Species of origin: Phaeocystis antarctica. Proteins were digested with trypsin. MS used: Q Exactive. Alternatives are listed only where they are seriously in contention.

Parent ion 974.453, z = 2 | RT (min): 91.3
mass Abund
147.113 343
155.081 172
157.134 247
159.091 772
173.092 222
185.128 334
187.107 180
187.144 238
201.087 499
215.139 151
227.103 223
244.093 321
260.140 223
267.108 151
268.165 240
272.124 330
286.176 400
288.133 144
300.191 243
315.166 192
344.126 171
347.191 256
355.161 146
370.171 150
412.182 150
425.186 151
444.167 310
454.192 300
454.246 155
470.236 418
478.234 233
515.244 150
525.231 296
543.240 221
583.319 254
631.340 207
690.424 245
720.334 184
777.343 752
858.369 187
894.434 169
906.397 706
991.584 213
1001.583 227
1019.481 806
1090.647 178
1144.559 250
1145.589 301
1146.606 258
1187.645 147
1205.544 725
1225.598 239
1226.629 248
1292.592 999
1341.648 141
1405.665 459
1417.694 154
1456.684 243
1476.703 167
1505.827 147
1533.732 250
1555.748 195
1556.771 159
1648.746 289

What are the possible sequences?
EAVDGALSWLEGNQMAEK [highly likely, 90%]

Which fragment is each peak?
- y11, 1292.59
- y9, 1019.48
- immonium W, 159.09
- y8, 906.40
- b2, 201.09
- y12, 1405.67
- y1, 147.11
- internal AL, 185.13
- internal VDG, 272.12
- internal DGA, 244.09
- b5-H2O, 454.19
- b6-H2O, 525.23
- y15, 1648.75
- y3, 347.19
- y14, 1533.73
- internal AL-CO, 157.13
- y4, 478.23
- a2, 173.09
- b6, 543.24
- y6, 720.33
- y13, 1476.70
- a6, 515.24

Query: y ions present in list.
y1, y3, y4, y6, y8, y9, y11, y12, y13, y14 and y15.

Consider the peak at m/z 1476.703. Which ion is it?
Ion y13 is the peak at m/z 1476.703: the last 13 residues (ALSWLEGNQMAEK), charge 1+.

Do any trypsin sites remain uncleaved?
No site was missed.

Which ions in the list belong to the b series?
b2 and b6.